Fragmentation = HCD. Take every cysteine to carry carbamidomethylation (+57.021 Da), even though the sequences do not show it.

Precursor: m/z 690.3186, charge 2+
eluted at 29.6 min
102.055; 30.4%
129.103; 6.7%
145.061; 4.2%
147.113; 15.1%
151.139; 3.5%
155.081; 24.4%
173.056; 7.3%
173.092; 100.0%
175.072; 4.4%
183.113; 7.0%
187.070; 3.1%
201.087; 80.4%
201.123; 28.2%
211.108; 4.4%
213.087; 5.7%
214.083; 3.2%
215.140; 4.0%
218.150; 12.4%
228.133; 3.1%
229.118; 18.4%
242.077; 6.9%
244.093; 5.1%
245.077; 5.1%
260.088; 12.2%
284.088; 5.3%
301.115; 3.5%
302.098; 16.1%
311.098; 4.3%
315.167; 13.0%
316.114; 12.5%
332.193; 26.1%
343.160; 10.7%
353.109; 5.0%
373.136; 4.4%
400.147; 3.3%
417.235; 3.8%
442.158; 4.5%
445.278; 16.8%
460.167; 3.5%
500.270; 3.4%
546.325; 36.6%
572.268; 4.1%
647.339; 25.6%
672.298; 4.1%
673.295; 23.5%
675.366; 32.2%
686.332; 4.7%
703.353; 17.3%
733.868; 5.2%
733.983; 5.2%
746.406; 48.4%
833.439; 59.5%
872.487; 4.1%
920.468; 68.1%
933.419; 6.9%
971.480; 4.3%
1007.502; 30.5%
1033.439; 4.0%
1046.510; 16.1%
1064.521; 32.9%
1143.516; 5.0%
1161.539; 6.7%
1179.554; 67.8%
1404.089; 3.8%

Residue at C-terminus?
Lysine (K).

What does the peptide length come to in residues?
Residues: 14.

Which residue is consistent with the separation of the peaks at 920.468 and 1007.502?
With a residue mass of 87.032, serine (S) matches the gap of 87.034.

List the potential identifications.
AEN[+0.9840]GSSSAETLNAK (confidence 99%)

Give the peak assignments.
[(147.113, "y1"), (218.150, "y2"), (332.193, "y3"), (445.278, "y4"), (546.325, "y5"), (675.366, "y6"), (746.406, "y7"), (833.439, "y8"), (920.468, "y9"), (1007.502, "y10"), (1064.521, "y11"), (1179.554, "y12"), (201.087, "b2"), (316.114, "b3"), (373.136, "b4"), (460.167, "b5"), (129.103, "y1-H2O"), (201.123, "y2-NH3"), (315.167, "y3-NH3"), (1046.510, "y11-H2O"), (1161.539, "y12-H2O"), (442.158, "b5-H2O"), (173.092, "a2"), (145.061, "internal GS"), (173.056, "internal N[+0.9840]G"), (175.072, "internal SS"), (215.140, "internal TL"), (228.133, "internal LN"), (242.077, "internal N[+0.9840]GS-H2O"), (245.077, "internal EN[+0.9840]"), (260.088, "internal N[+0.9840]GS"), (284.088, "internal EN[+0.9840]G-H2O"), (302.098, "internal EN[+0.9840]G"), (102.055, "imm E")]

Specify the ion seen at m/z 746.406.
The peak at m/z 746.406 is assigned to y7, which represents the last 7 residues (AETLNAK), charge 1+.

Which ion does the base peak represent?
m/z 173.092 represents a2, namely the first 2 residues (AE), charge 1+, minus CO.

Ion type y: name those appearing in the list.
y1, y2, y3, y4, y5, y6, y7, y8, y9, y10, y11 and y12.

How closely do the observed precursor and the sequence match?
Error +1.0 ppm vs. calculated m/z 690.3179.